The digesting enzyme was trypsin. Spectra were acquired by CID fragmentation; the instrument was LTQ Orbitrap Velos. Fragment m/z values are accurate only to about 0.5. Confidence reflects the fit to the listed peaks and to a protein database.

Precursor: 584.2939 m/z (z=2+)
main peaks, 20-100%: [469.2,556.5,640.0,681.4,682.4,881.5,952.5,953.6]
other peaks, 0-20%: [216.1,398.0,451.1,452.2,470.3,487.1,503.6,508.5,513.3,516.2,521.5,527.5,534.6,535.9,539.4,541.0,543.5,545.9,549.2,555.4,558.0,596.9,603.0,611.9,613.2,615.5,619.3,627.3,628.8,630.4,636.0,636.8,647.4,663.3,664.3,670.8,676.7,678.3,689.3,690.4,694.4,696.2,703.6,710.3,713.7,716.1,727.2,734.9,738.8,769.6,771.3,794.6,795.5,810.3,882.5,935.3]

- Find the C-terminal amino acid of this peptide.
  Arginine (R)

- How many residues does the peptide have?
  It has 10 residues.

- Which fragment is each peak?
  681.4 (y5); 794.6 (y6); 398.0 (y6^2); 881.5 (y7); 952.5 (y8); 541.0 (y9^2); 216.1 (b2); 663.3 (y5-18); 664.3 (y5-17); 682.4 (y5 iso1); 795.5 (y6 iso1); 882.5 (y7 iso1); 953.6 (y8 iso1)

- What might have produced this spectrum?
  1. SQASLPFDFR (confident)

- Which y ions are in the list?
  y5, y6, y7, y8 and y9.

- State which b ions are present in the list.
  b2.

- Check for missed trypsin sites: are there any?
  None present.

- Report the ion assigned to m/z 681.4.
  For m/z 681.4, the assignment is y5: the last 5 residues (PFDFR), charge 1+.